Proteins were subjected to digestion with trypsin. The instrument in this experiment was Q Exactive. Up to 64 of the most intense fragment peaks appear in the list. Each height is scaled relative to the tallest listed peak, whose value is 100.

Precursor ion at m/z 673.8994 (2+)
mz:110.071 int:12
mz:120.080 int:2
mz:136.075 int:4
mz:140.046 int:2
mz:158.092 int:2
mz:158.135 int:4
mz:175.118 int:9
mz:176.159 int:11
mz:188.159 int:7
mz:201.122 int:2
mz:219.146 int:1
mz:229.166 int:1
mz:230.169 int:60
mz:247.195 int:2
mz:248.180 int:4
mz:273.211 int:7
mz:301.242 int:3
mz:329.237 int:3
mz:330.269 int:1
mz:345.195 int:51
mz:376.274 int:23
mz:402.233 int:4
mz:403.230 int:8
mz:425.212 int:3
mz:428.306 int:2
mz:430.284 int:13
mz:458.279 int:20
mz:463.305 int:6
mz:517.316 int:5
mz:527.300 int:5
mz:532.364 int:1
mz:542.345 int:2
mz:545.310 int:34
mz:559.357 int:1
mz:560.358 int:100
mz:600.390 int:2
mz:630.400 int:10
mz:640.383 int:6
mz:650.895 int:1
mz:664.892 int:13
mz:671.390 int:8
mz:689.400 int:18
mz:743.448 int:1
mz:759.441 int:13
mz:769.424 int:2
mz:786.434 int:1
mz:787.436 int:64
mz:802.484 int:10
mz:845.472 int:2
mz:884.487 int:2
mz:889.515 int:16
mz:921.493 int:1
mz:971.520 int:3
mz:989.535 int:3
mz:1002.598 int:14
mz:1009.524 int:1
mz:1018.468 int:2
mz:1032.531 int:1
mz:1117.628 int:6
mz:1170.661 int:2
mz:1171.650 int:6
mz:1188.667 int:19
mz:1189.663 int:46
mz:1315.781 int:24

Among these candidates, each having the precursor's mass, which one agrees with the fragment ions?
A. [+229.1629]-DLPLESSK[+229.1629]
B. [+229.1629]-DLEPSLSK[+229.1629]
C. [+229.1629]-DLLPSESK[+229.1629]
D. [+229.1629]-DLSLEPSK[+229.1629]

Option D.

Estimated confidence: 0.90
Other contenders: [+229.1629]-DISIEPSK[+229.1629], probability 0.10
Peak assignments, assuming the first:
201.12 internal-LS
230.17 intact tag
345.20 b1+
376.27 y1+
430.28 a2+
458.28 b2+
463.31 y2+
517.32 a3+
527.30 b3-H2O+
542.35 y3-H2O+
545.31 b3+
560.36 y3+
640.38 b4-H2O+
664.89 precursor-H2O++
671.39 y4-H2O+
689.40 y4+
759.44 a5+
769.42 b5-H2O+
787.44 b5+
802.48 y5+
884.49 b6+
889.52 y6+
971.52 b7+
1002.60 y7+